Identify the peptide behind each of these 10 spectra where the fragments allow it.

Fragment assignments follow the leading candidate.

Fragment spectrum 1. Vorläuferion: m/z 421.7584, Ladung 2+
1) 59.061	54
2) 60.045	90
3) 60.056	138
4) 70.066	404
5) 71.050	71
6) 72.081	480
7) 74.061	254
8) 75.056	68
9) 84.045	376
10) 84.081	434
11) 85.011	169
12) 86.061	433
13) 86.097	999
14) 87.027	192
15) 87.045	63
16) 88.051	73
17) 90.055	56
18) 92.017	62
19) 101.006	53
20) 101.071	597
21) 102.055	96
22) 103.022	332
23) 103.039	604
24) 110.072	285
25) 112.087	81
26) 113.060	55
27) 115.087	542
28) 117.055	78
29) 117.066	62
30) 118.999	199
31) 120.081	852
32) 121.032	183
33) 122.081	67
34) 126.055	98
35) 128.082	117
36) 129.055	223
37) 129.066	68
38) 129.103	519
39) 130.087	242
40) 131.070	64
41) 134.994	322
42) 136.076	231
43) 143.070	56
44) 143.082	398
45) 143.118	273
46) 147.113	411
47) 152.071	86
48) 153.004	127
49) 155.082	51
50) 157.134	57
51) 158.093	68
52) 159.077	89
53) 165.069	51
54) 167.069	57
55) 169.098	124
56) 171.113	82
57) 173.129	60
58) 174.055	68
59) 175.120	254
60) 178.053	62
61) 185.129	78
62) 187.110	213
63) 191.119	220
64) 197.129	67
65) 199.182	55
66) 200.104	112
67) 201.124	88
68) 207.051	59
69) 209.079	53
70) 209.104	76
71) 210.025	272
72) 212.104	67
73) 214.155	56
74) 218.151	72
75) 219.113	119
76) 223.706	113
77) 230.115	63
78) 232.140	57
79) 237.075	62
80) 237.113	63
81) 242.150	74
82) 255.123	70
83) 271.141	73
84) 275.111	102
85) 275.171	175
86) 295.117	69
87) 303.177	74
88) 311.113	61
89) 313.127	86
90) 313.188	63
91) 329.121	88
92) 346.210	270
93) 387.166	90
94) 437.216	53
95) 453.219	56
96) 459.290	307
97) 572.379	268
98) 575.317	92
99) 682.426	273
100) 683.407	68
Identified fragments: 84.045 is imm(Q-17) | 84.081 is imm(K-17) | 86.097 is imm(L/I) | 101.071 is imm(Q) | 115.087 is a2 | 129.103 is y1-18 | 130.087 is y1-17 | 143.082 is b2 | 147.113 is y1 | 200.104 is AGA internal | 201.124 is y2-17 | 218.151 is y2 | 242.150 is LAG internal | 271.141 is b3 | 275.171 is y3 | 313.188 is AQL internal | 346.210 is y4 | 459.290 is y5 | 572.379 is y6 | 683.407 is y7-17
Assignment: AAQLLAGAK
Reliability: very high, 99%
Bond coverage: 7 of 8; From protein: Nucleolar protein NET1 (NET1, P47035); Order not shown by the fragments: none

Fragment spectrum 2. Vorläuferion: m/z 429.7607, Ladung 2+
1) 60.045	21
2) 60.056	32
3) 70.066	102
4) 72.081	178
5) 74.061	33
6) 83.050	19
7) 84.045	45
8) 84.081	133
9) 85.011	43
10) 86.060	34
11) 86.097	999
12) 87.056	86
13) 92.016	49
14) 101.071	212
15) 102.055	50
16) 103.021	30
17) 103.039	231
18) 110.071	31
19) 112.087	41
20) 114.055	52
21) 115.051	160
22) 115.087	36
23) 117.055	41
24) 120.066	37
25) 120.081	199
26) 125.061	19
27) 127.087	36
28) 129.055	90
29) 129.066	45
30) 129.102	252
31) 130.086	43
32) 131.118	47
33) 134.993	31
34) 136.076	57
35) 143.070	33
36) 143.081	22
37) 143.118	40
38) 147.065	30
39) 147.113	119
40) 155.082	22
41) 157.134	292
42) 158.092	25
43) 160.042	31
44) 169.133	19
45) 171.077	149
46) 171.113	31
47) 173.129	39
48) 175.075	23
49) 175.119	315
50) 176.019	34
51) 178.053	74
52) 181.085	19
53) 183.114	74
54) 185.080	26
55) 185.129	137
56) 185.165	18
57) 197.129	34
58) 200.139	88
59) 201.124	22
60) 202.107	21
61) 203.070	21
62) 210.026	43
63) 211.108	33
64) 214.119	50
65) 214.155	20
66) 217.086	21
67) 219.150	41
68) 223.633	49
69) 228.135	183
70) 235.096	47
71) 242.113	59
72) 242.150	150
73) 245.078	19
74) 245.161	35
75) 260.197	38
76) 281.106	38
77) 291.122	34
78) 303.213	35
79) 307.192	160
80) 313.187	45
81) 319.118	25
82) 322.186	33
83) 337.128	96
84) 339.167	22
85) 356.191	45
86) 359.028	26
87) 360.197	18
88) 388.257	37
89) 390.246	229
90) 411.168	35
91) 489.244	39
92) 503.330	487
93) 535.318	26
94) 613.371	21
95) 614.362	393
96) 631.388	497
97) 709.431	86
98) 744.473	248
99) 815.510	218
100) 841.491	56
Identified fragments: 60.045 is imm(S) | 84.045 is imm(Q-17) | 84.081 is imm(K-17) | 86.097 is imm(L/I) | 87.056 is a1 | 101.071 is imm(Q) | 112.087 is imm(R-17) | 129.102 is y1-18 | 130.086 is y1-17 | 147.113 is y1 | 200.139 is a2 | 211.108 is b2-17 | 214.155 is IQ-28 internal | 228.135 is b2 | 242.150 is IQ internal | 307.192 is y5-18(2+) | 339.167 is b3-17 | 356.191 is b3 | 390.246 is y3 | 503.330 is y4 | 614.362 is y5-17 | 631.388 is y5 | 744.473 is y6
Assignment: NIQLRSK
Reliability: low, 40%
Not ruled out: [Carbamyl]-ALQLSKR (very low, 35%); [Carbamyl]-AIQLSKR (very low, 10%)

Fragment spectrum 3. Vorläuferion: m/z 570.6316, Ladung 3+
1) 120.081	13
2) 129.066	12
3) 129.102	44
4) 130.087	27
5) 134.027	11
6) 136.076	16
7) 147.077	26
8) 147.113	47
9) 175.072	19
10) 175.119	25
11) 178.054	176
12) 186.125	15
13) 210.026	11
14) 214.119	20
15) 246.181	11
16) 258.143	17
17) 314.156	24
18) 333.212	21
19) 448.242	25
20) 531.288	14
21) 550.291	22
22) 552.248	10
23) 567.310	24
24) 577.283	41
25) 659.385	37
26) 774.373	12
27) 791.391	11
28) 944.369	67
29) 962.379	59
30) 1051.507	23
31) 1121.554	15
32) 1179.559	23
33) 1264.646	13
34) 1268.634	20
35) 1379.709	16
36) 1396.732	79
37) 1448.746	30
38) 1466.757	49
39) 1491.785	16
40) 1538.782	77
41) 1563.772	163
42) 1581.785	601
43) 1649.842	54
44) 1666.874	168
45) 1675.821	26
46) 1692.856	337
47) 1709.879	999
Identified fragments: 129.102 is y1-18 | 130.087 is y1-17 | 147.113 is y1 | 314.156 is b2 | 550.291 is b4-17 | 567.310 is b4 | 659.385 is y6 | 791.391 is b7-17 | 1051.507 is b9 | 1179.559 is b11 | 1379.709 is y13-17 | 1396.732 is y13 | 1448.746 is b13 | 1563.772 is b14 | 1709.879 is p
Assignment: [Carbamyl]-NRPRPSGNEGAIRDK
Reliability: very low, 35%

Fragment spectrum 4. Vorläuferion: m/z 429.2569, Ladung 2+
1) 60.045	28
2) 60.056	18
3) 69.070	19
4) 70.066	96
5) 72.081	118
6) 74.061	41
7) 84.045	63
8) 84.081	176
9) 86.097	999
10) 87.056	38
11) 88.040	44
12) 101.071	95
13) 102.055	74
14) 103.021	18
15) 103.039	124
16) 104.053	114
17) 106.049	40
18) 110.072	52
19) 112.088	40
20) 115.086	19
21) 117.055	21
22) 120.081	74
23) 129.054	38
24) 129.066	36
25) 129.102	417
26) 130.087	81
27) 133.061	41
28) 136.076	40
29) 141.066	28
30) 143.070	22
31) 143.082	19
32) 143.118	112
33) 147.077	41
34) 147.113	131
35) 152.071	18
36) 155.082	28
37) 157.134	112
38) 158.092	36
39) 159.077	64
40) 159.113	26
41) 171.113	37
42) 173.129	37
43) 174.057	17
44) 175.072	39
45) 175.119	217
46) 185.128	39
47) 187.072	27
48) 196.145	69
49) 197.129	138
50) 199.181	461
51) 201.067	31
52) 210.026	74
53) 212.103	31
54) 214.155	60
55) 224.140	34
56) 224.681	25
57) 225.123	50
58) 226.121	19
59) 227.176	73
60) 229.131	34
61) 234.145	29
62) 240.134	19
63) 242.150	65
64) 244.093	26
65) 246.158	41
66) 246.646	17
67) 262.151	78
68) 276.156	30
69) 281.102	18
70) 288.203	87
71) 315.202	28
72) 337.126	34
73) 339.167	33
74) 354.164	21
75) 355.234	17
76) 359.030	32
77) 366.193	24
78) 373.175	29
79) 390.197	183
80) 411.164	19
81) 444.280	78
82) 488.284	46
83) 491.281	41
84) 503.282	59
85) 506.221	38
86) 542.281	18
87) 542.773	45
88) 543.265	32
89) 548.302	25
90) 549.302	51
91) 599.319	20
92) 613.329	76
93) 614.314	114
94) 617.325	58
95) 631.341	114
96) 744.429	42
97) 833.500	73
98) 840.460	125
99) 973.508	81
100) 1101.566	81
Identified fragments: 84.045 is imm(E-18) | 84.081 is imm(K-17) | 86.097 is imm(L/I) | 87.056 is imm(N) | 101.071 is imm(Q) | 102.055 is imm(E) | 129.102 is y1-18 | 130.087 is y1-17 | 147.113 is y1 | 199.181 is a2 | 227.176 is b2 | 276.156 is y2 | 355.234 is b3 | 373.175 is y3-17 | 390.197 is y3 | 503.282 is y4 | 613.329 is y5-18 | 614.314 is y5-17 | 631.341 is y5 | 744.429 is y6
Assignment: IIQINEK
Reliability: high, 95%
Bond coverage: 6 of 6; Order not shown by the fragments: none

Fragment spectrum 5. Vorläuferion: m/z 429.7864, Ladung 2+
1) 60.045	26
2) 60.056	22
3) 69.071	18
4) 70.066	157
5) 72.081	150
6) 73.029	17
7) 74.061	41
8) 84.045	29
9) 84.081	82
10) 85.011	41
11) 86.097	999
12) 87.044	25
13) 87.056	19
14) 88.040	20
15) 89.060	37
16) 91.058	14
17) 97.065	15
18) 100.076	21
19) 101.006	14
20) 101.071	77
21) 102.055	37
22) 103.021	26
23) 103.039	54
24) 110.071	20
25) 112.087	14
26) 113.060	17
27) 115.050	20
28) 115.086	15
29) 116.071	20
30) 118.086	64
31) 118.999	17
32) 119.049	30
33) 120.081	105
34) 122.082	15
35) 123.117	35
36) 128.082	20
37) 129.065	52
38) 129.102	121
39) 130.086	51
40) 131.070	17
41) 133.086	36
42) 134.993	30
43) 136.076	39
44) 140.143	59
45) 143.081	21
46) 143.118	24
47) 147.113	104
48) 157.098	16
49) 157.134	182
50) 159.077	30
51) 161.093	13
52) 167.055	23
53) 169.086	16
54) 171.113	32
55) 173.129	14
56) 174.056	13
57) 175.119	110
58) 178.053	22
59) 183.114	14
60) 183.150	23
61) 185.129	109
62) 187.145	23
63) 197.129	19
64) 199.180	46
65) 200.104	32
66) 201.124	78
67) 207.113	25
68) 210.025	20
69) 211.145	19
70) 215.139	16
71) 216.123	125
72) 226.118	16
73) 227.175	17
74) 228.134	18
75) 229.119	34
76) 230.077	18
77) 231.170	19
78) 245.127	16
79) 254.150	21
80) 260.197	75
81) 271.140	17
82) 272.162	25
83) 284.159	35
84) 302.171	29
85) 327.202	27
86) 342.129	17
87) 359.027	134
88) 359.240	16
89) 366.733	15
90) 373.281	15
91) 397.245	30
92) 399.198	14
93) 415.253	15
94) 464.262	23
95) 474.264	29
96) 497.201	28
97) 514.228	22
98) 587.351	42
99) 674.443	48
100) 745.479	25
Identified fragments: 60.045 is imm(S) | 74.061 is imm(T) | 84.081 is imm(K-17) | 86.097 is imm(L/I) | 129.102 is y1-18 | 130.086 is y1-17 | 147.113 is y1 | 157.134 is a2 | 185.129 is b2 | 254.150 is b3-18 | 260.197 is y2 | 272.162 is b3 | 284.159 is SLT-18 internal | 302.171 is SLT internal | 373.281 is y3 | 415.253 is SLTI internal | 674.443 is y6 | 745.479 is y7
Assignment: LASLTILK
Reliability: moderate, 70%

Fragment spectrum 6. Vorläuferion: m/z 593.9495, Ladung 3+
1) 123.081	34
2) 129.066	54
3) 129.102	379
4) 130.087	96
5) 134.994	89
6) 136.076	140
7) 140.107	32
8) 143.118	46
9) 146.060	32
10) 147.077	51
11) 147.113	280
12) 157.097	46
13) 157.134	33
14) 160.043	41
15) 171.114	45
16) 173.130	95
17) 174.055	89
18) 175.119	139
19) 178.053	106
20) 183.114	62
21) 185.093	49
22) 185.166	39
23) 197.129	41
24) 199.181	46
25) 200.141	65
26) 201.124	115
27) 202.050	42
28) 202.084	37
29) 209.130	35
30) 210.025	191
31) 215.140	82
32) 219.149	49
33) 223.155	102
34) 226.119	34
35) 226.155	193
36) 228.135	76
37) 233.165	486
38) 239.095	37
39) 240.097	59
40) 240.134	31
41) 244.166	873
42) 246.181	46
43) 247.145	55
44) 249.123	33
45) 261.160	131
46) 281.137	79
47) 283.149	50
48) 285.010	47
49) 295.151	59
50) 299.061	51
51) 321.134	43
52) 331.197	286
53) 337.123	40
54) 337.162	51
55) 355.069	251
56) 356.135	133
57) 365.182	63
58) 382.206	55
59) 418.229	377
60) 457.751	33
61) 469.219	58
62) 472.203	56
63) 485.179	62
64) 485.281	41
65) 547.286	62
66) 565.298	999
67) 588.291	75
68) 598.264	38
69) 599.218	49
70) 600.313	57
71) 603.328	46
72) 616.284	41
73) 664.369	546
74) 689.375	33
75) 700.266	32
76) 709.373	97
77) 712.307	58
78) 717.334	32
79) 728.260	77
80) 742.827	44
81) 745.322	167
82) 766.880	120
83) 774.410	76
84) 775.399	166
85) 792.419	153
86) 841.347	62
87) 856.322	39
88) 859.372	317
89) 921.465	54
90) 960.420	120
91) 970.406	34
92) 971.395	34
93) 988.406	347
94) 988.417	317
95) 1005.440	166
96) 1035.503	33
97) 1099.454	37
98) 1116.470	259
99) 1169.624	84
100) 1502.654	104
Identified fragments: 129.102 is y1-18 | 130.087 is y1-17 | 147.113 is y1 | 157.097 is y3-18(2+) | 185.093 is SP internal | 200.141 is QV-28 internal | 219.149 is VF-28 internal | 226.155 is y2-18 | 228.135 is QV internal | 233.165 is a2 | 244.166 is y2 | 247.145 is VF internal | 261.160 is b2 | 283.149 is y5(2+) | 331.197 is y3 | 356.135 is W[Dioxidation]H internal | 418.229 is y4 | 469.219 is LW[Dioxidation]H internal | 485.179 is W[Dioxidation]HE internal | 547.286 is y5-18 | 565.298 is y5 | 588.291 is a4 | 598.264 is LW[Dioxidation]HE internal | 599.218 is W[Dioxidation]HEN internal | 616.284 is b4 | 664.369 is y6 | 717.334 is a5 | 745.322 is b5 | 774.410 is y7-18 | 775.399 is y7-17 | 792.419 is y7 | 841.347 is b6-18 | 859.372 is b6 | 921.465 is y8 | 960.420 is a7 | 970.406 is b7-18 | 971.395 is b7-17 | 988.417 is b7 | 1035.503 is y9 | 1099.454 is b8-17 | 1116.470 is b8 | 1502.654 is y12-17
Assignment: FLW[Dioxidation]HENEQVFSSPK
Reliability: high, 85%
Bond coverage: 11 of 13; From protein: Endoplasmic reticulum transmembrane helix translocase (SPF1, P39986); Order not shown by the fragments: F1-L2, W3-H4

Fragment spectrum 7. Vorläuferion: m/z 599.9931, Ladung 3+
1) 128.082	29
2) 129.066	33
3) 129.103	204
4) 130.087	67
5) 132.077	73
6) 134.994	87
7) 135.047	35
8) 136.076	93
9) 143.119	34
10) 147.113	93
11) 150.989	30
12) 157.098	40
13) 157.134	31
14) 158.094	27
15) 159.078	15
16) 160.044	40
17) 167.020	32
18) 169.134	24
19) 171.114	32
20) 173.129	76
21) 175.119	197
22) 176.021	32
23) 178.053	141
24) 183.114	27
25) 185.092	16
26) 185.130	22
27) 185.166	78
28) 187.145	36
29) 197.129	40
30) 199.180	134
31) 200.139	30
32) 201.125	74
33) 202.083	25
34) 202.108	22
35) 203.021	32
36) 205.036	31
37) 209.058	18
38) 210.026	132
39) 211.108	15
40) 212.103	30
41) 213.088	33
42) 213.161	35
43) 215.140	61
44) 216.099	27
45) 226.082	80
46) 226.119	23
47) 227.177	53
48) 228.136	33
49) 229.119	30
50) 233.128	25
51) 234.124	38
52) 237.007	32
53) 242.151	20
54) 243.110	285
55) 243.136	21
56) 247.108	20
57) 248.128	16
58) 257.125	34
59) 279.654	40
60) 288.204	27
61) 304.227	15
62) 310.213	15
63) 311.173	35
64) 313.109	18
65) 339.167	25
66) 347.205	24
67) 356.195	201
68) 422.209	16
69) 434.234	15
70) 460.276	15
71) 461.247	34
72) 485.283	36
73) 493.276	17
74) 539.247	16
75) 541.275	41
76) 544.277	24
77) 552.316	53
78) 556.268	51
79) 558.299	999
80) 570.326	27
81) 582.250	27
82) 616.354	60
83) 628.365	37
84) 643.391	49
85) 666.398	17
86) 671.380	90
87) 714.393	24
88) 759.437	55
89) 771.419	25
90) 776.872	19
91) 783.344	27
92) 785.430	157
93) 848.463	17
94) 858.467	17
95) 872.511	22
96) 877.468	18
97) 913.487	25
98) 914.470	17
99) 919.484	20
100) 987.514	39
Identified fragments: 158.094 is y1-17 | 173.129 is LS-28 internal | 175.119 is y1 | 183.114 is LS-18 internal | 187.145 is IT-28 internal | 197.129 is IT-18 internal | 199.180 is II-28 internal | 200.139 is NI-28 internal | 201.125 is LS internal | 202.083 is SN internal | 212.103 is PN internal | 215.140 is IT internal | 216.099 is NT internal | 226.082 is b2-17 | 227.177 is II internal | 228.136 is NI internal | 242.151 is QI internal | 243.110 is b2 | 279.654 is y5(2+) | 339.167 is b3-17 | 347.205 is y3 | 356.195 is b3 | 461.247 is y4 | 541.275 is y5-17 | 552.316 is b5-18 | 558.299 is y5 | 570.326 is b5 | 671.380 is y6 | 785.430 is y7 | 913.487 is y8
Assignment: NQIITLSNQNIPNTAR at M+1
Reliability: very high, 99%
Bond coverage: 10 of 15; From protein: Putative methyltransferase YGR283C (YGR283C, P53336); Order not shown by the fragments: N1-Q2, I4-T5, L6-N8, T14-A15

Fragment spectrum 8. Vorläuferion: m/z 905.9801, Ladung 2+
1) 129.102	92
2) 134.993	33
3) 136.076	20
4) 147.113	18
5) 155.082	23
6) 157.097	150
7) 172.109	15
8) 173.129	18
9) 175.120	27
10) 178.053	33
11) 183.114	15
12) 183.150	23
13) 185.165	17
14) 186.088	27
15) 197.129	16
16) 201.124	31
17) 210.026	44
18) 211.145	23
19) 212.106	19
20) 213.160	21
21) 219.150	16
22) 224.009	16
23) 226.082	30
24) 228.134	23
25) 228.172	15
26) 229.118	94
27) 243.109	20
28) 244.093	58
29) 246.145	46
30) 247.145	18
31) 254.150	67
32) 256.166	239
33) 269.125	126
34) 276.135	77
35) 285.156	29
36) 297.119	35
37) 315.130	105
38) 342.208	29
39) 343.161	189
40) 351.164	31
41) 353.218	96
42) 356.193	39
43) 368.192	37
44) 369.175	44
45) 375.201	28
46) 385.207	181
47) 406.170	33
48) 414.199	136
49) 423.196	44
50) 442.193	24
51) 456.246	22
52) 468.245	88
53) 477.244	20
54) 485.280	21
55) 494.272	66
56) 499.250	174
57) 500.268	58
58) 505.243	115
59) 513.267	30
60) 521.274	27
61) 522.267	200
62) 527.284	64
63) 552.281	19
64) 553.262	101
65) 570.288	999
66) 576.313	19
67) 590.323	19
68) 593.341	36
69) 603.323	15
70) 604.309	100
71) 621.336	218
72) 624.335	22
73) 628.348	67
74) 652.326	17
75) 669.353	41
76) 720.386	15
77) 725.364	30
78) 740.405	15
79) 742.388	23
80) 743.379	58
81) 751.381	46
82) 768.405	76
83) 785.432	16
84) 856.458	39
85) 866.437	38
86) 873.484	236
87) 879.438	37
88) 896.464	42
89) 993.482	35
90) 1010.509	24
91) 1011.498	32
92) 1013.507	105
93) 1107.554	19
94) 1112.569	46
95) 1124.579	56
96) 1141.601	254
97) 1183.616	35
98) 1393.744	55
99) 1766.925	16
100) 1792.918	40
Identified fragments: 173.129 is a2 | 175.120 is y1 | 183.114 is b2-18 | 201.124 is b2 | 485.280 is y4-18 | 590.323 is y5 | 866.437 is y7 | 896.464 is p-18(2+) | 1013.507 is y8 | 1112.569 is y9 | 1183.616 is y10 | 1393.744 is y12
Assignment: LSESPLAVFFESLNTR at M+1
Reliability: moderate, 75%

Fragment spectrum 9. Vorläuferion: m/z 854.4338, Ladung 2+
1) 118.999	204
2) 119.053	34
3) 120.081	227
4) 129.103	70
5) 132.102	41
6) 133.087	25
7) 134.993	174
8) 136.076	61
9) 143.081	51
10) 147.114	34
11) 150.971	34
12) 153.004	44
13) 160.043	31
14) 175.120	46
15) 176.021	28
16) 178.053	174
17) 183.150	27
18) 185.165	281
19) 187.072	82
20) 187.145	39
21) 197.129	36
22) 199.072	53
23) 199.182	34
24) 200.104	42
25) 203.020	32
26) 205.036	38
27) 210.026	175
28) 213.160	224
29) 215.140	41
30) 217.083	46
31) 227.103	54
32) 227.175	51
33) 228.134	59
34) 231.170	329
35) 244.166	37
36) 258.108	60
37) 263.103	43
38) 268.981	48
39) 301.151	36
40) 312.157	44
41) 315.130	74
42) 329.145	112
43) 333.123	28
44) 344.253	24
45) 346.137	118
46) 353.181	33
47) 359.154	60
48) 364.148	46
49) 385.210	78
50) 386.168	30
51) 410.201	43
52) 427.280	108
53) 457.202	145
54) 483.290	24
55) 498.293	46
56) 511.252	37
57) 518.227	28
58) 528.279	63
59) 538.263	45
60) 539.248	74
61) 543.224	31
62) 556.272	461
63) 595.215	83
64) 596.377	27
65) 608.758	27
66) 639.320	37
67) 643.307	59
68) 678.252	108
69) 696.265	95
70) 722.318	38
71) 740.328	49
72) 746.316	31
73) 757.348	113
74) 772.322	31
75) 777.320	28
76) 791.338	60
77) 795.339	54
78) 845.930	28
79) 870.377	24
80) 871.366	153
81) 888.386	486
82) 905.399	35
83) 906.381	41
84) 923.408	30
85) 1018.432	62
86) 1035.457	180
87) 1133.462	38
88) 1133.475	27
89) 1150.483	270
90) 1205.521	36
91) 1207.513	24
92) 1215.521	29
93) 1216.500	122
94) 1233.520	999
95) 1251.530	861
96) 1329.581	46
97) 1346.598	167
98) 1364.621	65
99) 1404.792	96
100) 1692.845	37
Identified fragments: 120.081 is imm(F) | 132.102 is y1 | 143.081 is b2 | 187.072 is GE internal | 187.145 is TI-28 internal | 197.129 is TI-18 internal | 199.072 is DT-18 internal | 199.182 is IL-28 internal | 200.104 is b3 | 213.160 is y2-18 | 215.140 is TI internal | 217.083 is DT internal | 227.175 is IL internal | 228.134 is QV internal | 231.170 is y2 | 258.108 is EQ internal | 263.103 is FD internal | 301.151 is a4 | 315.130 is GEQ internal | 329.145 is b4 | 333.123 is SNM internal | 344.253 is y3 | 346.137 is FDT-18 internal | 364.148 is FDT internal | 386.168 is AGEQ internal | 457.202 is b5 | 528.279 is a6 | 538.263 is b6-18 | 539.248 is b6-17 | 556.272 is b6 | 643.307 is b7 | 740.328 is b8-17 | 757.348 is b8 | 845.930 is p-17(2+) | 870.377 is b9-18 | 871.366 is b9-17 | 888.386 is b9 | 1018.432 is b10-17 | 1035.457 is b10 | 1133.462 is b11-17 | 1150.483 is b11 | 1233.520 is b12-18 | 1251.530 is b12 | 1346.598 is b13-18 | 1364.621 is b13
Assignment: AAGEQVSNMFDTILVL
Reliability: very high, 99%
Bond coverage: 14 of 15; From protein: GMP synthase [glutamine-hydrolyzing] (GUA1, P38625); Order not shown by the fragments: none

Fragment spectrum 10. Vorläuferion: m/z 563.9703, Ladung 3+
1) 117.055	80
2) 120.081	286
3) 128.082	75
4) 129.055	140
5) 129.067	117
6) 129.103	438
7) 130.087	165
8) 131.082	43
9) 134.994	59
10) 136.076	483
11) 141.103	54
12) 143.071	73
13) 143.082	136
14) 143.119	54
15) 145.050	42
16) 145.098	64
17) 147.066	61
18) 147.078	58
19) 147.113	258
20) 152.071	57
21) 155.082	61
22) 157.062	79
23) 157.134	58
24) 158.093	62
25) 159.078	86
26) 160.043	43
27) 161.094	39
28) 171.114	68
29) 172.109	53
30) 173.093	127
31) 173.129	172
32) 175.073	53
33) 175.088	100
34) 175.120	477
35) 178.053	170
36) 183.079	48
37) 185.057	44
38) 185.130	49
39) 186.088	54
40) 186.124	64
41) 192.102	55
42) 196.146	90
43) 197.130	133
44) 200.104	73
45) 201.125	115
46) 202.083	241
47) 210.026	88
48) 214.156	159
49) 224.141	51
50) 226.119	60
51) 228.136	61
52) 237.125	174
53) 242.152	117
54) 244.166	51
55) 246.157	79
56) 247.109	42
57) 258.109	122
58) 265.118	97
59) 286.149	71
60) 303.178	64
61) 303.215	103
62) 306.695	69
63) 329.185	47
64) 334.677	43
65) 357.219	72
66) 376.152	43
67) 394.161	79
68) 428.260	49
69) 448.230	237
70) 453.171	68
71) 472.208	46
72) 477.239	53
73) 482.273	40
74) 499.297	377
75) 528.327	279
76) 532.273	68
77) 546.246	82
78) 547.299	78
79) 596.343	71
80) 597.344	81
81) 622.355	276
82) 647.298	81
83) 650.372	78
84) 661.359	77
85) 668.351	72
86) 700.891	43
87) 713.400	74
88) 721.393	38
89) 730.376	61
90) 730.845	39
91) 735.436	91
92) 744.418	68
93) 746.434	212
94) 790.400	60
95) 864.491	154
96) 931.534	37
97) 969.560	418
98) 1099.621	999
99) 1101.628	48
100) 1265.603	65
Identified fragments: 158.093 is y1-17 | 175.120 is y1 | 185.057 is b2-17 | 186.124 is y3-18(2+) | 202.083 is b2 | 650.372 is y12(2+) | 700.891 is y13(2+) | 744.418 is y14(2+) | 931.534 is y8 | 1099.621 is y10
Assignment: SNSTSLPAANKQTTIR at M+1
Reliability: moderate, 65%

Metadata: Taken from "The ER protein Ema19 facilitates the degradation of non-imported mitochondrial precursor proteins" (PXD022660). Organisms in this study: Chlamydomonas reinhardtii and Saccharomyces cerevisiae. Enzyme used for proteolysis: trypsin. Run on Q Exactive HF. The peak lists were processed by MaxQuant, which moves fragments of known charge to their 1+ m/z.